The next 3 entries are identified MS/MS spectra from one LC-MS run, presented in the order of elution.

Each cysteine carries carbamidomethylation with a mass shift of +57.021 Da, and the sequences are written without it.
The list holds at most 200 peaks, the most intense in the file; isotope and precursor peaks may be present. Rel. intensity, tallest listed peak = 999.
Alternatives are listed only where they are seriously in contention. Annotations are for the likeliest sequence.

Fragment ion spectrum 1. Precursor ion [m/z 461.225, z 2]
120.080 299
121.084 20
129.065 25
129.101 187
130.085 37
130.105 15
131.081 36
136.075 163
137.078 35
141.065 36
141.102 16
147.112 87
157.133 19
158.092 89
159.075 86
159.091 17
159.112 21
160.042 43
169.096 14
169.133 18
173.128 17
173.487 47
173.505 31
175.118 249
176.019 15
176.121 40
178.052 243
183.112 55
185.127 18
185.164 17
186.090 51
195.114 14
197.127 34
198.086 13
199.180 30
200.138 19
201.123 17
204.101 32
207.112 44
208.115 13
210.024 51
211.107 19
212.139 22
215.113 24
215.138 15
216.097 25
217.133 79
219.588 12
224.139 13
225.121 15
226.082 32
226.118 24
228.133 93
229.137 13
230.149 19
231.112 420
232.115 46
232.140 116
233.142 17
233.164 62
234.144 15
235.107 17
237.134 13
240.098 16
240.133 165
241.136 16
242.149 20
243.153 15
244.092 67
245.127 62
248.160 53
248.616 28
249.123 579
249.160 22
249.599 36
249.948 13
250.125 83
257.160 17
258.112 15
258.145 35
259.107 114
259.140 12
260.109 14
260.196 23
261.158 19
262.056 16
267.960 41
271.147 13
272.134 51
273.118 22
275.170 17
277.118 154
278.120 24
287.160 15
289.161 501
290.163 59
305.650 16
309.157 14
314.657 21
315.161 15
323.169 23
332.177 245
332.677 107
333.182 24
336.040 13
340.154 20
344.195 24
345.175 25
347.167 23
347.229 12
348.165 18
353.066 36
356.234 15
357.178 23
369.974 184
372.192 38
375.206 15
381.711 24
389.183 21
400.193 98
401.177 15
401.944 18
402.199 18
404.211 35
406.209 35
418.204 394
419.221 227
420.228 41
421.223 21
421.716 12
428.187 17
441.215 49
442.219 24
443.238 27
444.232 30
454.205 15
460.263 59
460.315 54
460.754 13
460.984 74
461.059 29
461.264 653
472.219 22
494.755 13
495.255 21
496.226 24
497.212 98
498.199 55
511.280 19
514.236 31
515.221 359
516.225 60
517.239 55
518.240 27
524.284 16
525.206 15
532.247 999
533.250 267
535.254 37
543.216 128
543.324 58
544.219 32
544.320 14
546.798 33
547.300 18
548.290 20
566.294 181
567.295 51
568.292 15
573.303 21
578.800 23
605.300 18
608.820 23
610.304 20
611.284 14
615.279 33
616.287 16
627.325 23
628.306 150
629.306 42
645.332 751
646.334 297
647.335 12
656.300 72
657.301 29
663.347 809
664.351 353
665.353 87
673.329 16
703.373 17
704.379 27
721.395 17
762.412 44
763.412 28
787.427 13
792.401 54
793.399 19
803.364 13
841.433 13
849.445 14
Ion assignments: y1 +R = 175.118, y2 +G = 232.140, y3 +G = 289.161, y4 +E = 418.204, y5 +N = 532.247, y6 +L = 645.332, y6++ = 323.169, y7 +F = 792.401, b2 +EF = 277.118, y1-NH3 = 158.092, y2-NH3 = 215.113, y3-NH3 = 272.134, y4-H2O = 400.193, y4-NH3 = 401.177, y5-H2O = 514.236, y5-NH3 = 515.221, y5-NH3++ = 258.112, y6-H2O = 627.325, y6-NH3 = 628.306, y6-NH3++ = 314.657, b2-H2O = 259.107, b3-H2O = 372.192, b5-H2O = 615.279, a2 = 249.123, internal-LN-CO = 200.138, internal-NE-CO = 216.097, internal-NE-H2O = 226.082, internal-LN = 228.133, internal-FL-CO = 233.164, internal-NE = 244.092, internal-FL = 261.158, internal-LNE = 357.178, imm. F = 120.080, imm. F iso1 = 121.084, y1 iso1 = 176.121, internal-LN iso1 = 229.137, y2 iso1 = 233.142, b2-H2O iso1 = 260.109, b2 iso1 = 278.120, y3 iso1 = 290.163, y6-NH3++ iso1 = 315.161, y5-NH3 iso1 = 516.225, y5 iso1 = 533.250, b5-H2O iso1 = 616.287, y6-NH3 iso1 = 629.306, y6 iso1 = 646.334, y6 iso2 = 647.335, y7 iso1 = 793.399
Call: EFLNEGGR
Confidence in the match: 0.99
Calculated monoisotopic mass: 920.4352 Da | Cleavages seen: 7 of 7 | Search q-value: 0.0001 | Measured neutral mass: 920.435 Da | Stretches of unproven order: none
Probably co-isolated: ASVPFSGQK (2+), giving y1 = 147.112, b2 = 159.075, b3 = 258.145, y2 = 275.170, y5 = 566.294, y6 = 663.347, y7 = 762.412, y8 = 849.445

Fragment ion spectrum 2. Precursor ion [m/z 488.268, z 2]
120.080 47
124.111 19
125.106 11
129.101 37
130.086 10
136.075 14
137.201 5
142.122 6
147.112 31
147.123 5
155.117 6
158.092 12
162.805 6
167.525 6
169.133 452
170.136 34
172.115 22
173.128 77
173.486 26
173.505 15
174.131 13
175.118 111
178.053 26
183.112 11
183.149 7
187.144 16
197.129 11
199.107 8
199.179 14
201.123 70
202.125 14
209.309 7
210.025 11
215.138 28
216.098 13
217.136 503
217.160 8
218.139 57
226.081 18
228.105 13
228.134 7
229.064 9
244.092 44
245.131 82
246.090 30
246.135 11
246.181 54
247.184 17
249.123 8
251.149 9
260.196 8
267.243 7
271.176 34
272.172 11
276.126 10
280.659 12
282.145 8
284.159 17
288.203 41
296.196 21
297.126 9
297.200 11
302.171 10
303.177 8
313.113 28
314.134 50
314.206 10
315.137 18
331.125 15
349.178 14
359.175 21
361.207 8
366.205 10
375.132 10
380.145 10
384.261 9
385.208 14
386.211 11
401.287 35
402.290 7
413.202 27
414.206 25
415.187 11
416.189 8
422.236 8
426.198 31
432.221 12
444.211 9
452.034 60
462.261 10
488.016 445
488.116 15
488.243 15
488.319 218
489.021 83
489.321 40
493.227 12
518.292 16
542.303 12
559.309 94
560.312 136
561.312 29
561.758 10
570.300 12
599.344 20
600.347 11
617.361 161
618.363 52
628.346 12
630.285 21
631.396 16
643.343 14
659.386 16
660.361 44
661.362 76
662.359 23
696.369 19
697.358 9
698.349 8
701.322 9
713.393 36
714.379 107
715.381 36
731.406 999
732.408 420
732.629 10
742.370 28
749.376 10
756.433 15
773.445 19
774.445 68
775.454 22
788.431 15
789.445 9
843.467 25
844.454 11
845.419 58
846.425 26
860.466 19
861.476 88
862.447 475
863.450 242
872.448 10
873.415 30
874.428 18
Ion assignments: y1 +R = 175.118, y2 +L = 288.203, y3 +I = 401.287, y5 +ES = 617.361, y6 +N = 731.406, y6++ = 366.205, y7 +M = 862.447, b2 +IM = 245.131, b3 +N = 359.175, y1-NH3 = 158.092, y2-NH3 = 271.176, y3-NH3 = 384.261, y5-H2O = 599.344, y6-H2O = 713.393, y6-NH3 = 714.379, y7-NH3 = 845.419, a2 = 217.136, internal-NE-CO = 216.098, internal-NE-H2O = 226.081, internal-NE = 244.092, internal-MN = 246.090, internal-NES-H2O = 313.113, internal-NES = 331.125, internal-MNE = 375.132, internal-NESI = 444.211, a2 iso1 = 218.139, b2 iso1 = 246.135, y3 iso1 = 402.290, y5-H2O iso1 = 600.347, y5 iso1 = 618.363, y6-NH3 iso1 = 715.381, y6 iso1 = 732.408, y7-NH3 iso1 = 846.425, y7 iso1 = 863.450
Call: IMNESILR
Confidence in the match: 0.99
Calculated monoisotopic mass: 974.5219 Da | Cleavages seen: 6 of 7 | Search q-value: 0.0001 | Measured neutral mass: 974.521 Da | Stretches of unproven order: E4-S5
Probably co-isolated: LSLTPTDVK (2+), giving y1 = 147.112, b2 = 201.123, y2 = 246.181, b3 = 314.206, y3 = 361.207, y5 = 559.309, y8 = 860.466

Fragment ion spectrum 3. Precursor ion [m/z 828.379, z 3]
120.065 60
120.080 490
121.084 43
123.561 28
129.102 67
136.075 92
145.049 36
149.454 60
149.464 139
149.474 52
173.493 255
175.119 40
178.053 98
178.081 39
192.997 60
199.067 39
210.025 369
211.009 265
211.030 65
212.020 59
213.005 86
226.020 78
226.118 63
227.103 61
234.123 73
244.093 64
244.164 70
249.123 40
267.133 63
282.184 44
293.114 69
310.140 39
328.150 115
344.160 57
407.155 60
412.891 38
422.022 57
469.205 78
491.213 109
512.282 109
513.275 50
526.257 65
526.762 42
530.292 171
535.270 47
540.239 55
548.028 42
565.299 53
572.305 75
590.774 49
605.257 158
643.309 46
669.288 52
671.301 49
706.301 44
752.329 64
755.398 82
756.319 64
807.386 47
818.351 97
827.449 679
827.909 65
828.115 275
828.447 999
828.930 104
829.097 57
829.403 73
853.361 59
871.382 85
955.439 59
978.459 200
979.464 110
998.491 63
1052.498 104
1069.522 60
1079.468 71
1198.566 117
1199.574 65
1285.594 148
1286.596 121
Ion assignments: y1 +T = 120.065, y2 +F = 267.133, y7 = 871.382, b5 = 530.292, b7 +PQ = 755.398, b9 +QD = 998.491, b10 +A = 1069.522, b10++ = 535.270, b11 +E = 1198.566, b12 +S = 1285.594, b12++ = 643.309, y2-H2O = 249.123, y6-H2O = 756.319, y7-H2O = 853.361, b5-H2O = 512.282, b10-NH3 = 1052.498, b10-H2O++ = 526.257, b11-H2O++ = 590.774, b18-H2O++ = 978.459, internal-PET-H2O = 310.140, internal-PET = 328.150, internal-YEN = 407.155, internal-PQQD = 469.205, internal-PTYE = 491.213, internal-PQQDA = 540.239, internal-PTYEN = 605.257, imm. F = 120.080, imm. Y = 136.075, imm. F iso1 = 121.084, b10-H2O++ iso1 = 526.762, b11 iso1 = 1199.574, b12 iso1 = 1286.596
Call: KTAQTPQQDAESPETPTYENFT
Confidence in the match: 0.90
Calculated monoisotopic mass: 2482.1136 Da | Cleavages seen: 9 of 21 | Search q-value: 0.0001 | Measured neutral mass: 2482.115 Da | Stretches of unproven order: K1-T5, P6-Q7, Q8-D9, P13-T15, P16-N20

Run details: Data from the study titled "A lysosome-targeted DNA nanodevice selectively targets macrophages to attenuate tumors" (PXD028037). The specimen is from Mus musculus. Proteolytic enzyme: trypsin. MS/MS on Orbitrap Fusion Lumos, fragmentation by HCD.